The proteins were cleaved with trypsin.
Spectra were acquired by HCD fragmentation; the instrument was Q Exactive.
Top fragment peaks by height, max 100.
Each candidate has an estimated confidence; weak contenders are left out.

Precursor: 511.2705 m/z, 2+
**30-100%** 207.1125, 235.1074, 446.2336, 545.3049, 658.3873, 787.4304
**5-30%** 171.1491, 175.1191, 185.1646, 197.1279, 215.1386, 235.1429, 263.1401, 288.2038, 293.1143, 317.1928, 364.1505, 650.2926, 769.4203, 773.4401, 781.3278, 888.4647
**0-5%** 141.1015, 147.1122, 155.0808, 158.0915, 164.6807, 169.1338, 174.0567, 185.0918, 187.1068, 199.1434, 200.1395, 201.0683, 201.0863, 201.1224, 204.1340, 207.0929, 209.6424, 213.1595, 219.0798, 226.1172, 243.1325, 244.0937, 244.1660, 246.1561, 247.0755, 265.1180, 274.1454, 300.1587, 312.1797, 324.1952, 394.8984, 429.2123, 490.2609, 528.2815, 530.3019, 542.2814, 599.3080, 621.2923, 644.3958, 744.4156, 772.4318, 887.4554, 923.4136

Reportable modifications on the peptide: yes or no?
No.

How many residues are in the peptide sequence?
9 amino acid residues.

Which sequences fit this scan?
#1 AYEIVEAAR: secure

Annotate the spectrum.
- y1+, 175.1191
- y2+, 246.1561
- y3+, 317.1928
- y4+, 446.2336
- y5+, 545.3049
- y6+, 658.3873
- y7+, 787.4304
- b2+, 235.1074
- b3+, 364.1505
- y1-NH3+, 158.0915
- y4-NH3+, 429.2123
- y5-NH3+, 528.2815
- y7-H2O+, 769.4203
- a2+, 207.1125
- int(IV-CO), 185.1646
- int(EA), 201.0863
- int(IV), 213.1595
- int(EI-CO), 215.1386
- int(EI), 243.1325
- int(YE-CO), 265.1180
- int(YE), 293.1143

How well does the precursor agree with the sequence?
Expected m/z 511.2693; deviation +2.4 ppm.